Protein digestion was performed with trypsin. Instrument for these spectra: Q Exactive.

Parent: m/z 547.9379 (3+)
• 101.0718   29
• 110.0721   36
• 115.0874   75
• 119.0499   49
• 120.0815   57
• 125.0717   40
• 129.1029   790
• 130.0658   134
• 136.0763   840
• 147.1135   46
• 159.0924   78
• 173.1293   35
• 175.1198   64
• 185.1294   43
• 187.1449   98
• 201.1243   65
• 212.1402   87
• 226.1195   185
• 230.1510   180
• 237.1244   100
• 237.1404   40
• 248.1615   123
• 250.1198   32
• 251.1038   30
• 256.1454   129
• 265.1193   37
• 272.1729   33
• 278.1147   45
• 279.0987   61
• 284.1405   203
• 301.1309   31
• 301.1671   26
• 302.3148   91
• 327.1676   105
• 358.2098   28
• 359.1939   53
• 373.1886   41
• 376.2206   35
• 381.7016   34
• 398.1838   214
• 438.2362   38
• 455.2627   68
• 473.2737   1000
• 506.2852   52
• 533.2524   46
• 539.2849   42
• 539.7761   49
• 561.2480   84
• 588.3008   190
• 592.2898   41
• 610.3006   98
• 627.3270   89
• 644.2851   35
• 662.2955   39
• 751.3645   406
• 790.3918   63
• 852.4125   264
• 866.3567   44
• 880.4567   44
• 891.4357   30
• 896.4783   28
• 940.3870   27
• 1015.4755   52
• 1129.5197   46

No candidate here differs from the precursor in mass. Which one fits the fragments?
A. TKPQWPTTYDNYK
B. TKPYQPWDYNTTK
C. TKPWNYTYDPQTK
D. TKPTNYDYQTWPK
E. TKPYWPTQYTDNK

Option C.

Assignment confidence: 99%
Annotated peaks: 473.2737: y4; 136.0763: imm(Y); 129.1029: y1-H2O; 751.3645: y6; 852.4125: y7; 398.1838: internal PWN; 284.1405: internal PW; 588.3008: y5; 226.1195: internal PQ; 230.1510: b2; 256.1454: internal PW-CO; 248.1615: y2; 327.1676: internal PQT; 237.1244: internal YT-CO; 610.3006: b5-NH3; 627.3270: b5; 212.1402: b2-H2O; 561.2480: internal PWNY; 159.0924: imm(W); 455.2627: y4-H2O; 790.3918: b6; 279.0987: internal YD; 359.1939: y3-NH3; 1015.4755: y8; 147.1135: y1; 1129.5197: y9; 278.1147: internal NY; 237.1404: y4²⁺; 662.2955: internal PWNYT; 265.1193: internal YT; 376.2206: y3; 250.1198: internal NY-CO; 301.1309: internal WN; 251.1038: internal YD-CO; 891.4357: b7; 101.0718: imm(Q); 358.2098: y3-H2O